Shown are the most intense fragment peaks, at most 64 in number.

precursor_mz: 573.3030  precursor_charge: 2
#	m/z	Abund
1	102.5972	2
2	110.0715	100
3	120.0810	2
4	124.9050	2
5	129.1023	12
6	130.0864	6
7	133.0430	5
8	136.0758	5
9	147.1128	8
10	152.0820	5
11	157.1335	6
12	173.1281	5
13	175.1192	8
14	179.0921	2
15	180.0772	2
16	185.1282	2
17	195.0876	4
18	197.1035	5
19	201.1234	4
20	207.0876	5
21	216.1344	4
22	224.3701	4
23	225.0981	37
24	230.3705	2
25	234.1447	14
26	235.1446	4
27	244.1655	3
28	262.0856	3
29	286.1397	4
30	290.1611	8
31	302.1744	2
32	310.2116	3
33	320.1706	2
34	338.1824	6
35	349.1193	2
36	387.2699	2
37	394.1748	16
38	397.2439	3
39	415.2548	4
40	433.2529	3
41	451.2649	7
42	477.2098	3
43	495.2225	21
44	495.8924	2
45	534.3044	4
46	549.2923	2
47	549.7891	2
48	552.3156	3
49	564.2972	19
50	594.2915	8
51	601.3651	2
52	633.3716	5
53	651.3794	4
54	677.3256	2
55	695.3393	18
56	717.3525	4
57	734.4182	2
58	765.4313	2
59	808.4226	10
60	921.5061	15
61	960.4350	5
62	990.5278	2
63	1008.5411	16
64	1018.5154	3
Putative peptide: HSLITVTC(cam)SK (confident, 99%)
PTMs: carbamidomethylation on C8
Monoisotopic mass: 1144.5910 Da
Neutral mass: 1144.591 Da
Order taken from the database: none
Fragment annotation: [(110.0715, "imm. H"), (129.1023, "y1-H2O"), (130.0864, "y1-NH3"), (133.0430, "imm. C(cam)"), (147.1128, "y1"), (173.1281, "int. SL-CO"), (197.1035, "a2"), (201.1234, "int. SL"), (207.0876, "b2-H2O"), (216.1344, "y2-H2O"), (225.0981, "b2"), (234.1447, "y2"), (262.0856, "int. TC(cam)"), (320.1706, "b3-H2O"), (338.1824, "b3"), (349.1193, "int. TC(cam)S"), (394.1748, "y3"), (415.2548, "int. SLIT"), (433.2529, "b4-H2O"), (451.2649, "b4"), (477.2098, "y4-H2O"), (495.2225, "y4"), (534.3044, "b5-H2O"), (552.3156, "b5"), (564.2972, "parent-H2O^2"), (594.2915, "y5"), (633.3716, "b6-H2O"), (651.3794, "b6"), (677.3256, "y6-H2O"), (695.3393, "y6"), (734.4182, "b7-H2O"), (808.4226, "y7"), (921.5061, "y8"), (990.5278, "y9-H2O"), (1008.5411, "y9")]

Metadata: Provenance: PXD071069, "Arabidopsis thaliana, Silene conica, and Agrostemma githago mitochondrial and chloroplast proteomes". Sample conditions: organism: Arabidopsis thaliana; strain: Col-0; material: purified chloroplasts from rosette leaves; time: about 9 weeks after sowing; medium: potting mix, short day (10 h light); extract: PreOmics iST lysis, S-trap tryptic digest. The peptides come from proteins digested with trypsin. Fragmentation: HCD; instrument: Q Exactive HF.